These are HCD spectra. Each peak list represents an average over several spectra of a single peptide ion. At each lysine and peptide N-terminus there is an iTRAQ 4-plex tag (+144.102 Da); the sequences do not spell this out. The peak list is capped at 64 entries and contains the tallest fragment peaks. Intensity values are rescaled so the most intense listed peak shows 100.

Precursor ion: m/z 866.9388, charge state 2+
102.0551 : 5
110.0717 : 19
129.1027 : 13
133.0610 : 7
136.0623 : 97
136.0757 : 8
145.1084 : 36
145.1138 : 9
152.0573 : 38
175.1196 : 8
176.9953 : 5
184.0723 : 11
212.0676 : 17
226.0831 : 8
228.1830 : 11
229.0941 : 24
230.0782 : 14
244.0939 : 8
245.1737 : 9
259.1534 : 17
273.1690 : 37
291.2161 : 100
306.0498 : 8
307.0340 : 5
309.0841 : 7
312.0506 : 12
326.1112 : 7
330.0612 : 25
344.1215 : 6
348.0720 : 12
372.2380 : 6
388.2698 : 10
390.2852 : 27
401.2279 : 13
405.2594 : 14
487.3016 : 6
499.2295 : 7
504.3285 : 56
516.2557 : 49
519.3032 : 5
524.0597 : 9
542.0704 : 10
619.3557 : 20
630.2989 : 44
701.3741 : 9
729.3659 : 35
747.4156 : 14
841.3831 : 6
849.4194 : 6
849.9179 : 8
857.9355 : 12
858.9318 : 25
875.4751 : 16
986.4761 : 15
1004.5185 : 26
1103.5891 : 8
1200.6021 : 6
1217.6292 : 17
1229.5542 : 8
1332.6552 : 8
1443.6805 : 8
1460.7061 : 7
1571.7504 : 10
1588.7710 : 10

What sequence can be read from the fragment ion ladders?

The neutral mass is 1731.863 Da for the 2+ precursor at m/z 866.9388.

The y ions, taken from the C-terminus, build up from water plus a proton (19.018):
y1 291.2161: +272.1983 = K(+144.10)
y2 390.2852: +99.0691 = V
y3 504.3285: +114.0433 = N
y4 619.3557: +115.0272 = D
y5 747.4156: +128.0599 = Q
y6 875.4751: +128.0595 = Q
y7 1004.5185: +129.0434 = E
y8 1103.5891: +99.0706 = V
y9 1217.6292: +114.0401 = N
y10 1332.6552: +115.0260 = D
y11 1460.7061: +128.0509 = Q
From the final y ion to the whole peptide (MH+): 272.16 = Q with the terminal +144.10

b ions, from the N-terminus, starting at a proton (1.007):
b1 273.1690: +272.1617 = Q with the terminal +144.10
b2 401.2279: +128.0589 = Q
b3 516.2557: +115.0278 = D
b4 630.2989: +114.0432 = N
b5 729.3659: +99.0670 = V
b7 986.4761: +257.1102 = tentatively A + W, or E + Q, order unknown
b9 1229.5542: +243.0781 = tentatively D + Q, or E + N, order unknown
From the end of the b ladder to the whole peptide (MH+, less water): 485.31 = an unread stretch

QQDNVEQQDNVK matches; calculated mass 1731.863 Da.

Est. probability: 0.99
Annotated peaks: 291.2161 = y1, 390.2852 = y2, 504.3285 = y3, 619.3557 = y4, 747.4156 = y5, 875.4751 = y6, 1004.5185 = y7, 1103.5891 = y8, 1217.6292 = y9, 1332.6552 = y10, 1460.7061 = y11, 273.1690 = b1, 401.2279 = b2, 516.2557 = b3, 630.2989 = b4, 729.3659 = b5, 986.4761 = b7, 1229.5542 = b9, 487.3016 = y3-NH3, 1200.6021 = y9-NH3, 1443.6805 = y11-NH3, 499.2295 = b3-NH3, 841.3831 = b6-NH3, 245.1737 = a1, 701.3741 = a5, 857.9355 = p-H2O²⁺, 230.0782 = int(DN), 244.0939 = int(QD), 102.0551 = Imm-E, 145.1084 = whole tag